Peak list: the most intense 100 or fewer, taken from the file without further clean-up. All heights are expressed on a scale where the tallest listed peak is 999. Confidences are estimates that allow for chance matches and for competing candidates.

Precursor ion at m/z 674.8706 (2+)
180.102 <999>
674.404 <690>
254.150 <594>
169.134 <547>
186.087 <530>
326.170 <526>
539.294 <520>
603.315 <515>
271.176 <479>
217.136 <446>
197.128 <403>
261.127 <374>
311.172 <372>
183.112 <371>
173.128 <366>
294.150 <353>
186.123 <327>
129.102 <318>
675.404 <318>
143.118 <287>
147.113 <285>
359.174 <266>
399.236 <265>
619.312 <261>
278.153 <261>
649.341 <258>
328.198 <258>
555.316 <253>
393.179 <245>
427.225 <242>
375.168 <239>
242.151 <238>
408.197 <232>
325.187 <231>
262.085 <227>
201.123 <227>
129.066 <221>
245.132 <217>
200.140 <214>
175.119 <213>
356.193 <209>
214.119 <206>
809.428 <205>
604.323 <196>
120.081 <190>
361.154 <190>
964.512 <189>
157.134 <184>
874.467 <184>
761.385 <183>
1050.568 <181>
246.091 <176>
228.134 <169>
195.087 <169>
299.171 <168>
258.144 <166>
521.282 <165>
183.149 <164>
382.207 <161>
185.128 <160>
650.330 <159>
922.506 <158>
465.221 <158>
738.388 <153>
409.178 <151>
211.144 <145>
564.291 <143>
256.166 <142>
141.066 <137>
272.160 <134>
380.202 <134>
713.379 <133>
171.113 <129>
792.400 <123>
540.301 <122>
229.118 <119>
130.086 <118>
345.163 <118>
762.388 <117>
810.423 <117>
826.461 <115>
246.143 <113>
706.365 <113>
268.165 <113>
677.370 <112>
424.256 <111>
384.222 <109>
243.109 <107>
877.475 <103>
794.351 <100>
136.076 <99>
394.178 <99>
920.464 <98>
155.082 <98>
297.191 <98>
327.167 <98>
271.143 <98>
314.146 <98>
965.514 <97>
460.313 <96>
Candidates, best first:
1. AGGLGALAAQHGVNI (confidence 90%)
Formula: C58H97N19O18
Error: +0.6 ppm
Intensity explained: 20%
Bond coverage: 9 of 14
From protein: Tellurite resistance protein (terE, B4EW71)
Ions assigned:
y2	246.143
y5	539.294
y7	738.388
y8	809.428
y9	922.506
y11	1050.568
b2	129.066
b3	186.087
b4	299.171
b5	356.193
b6	427.225
y2-H2O	228.134
y2-NH3	229.118
y4-H2O	384.222
y6-NH3	650.330
y8-NH3	792.400
a4	271.176
a5	328.198
a6	399.236
y5 13C	540.301

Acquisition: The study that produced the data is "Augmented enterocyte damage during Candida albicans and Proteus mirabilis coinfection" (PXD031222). The study covers Candida albicans and Proteus mirabilis HI4320. The sample: strain: HI4320; medium: KBM cell culture medium; treatment: none (unconditioned medium); time: 5 h. Protease used: trypsin. Note that the instrument was Q Exactive HF.